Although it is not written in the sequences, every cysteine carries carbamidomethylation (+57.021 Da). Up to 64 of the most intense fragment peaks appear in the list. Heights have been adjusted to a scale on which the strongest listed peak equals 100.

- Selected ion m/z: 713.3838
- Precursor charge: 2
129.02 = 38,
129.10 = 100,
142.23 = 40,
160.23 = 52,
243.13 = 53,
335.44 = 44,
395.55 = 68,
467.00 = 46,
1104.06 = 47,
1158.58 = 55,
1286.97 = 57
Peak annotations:
243.13  b2 +EI
Sequences that fit:
- EIILDHYRNPR | 0.60
- something else | 0.40
Measured neutral mass: 1424.753 Da

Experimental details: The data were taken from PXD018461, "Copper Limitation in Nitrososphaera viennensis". Species: Nitrososphaera viennensis EN76. Recorded for this sample: strain: EN76; material: cells; treatment: copper limitation (TETA chelator); time: 13 days; extract: TRIzol protein extract. Protease: trypsin. Instrument = Q Exactive Plus. These are deconvoluted peaks, so an ion of higher charge, the precursor included, can appear at its 1+ m/z.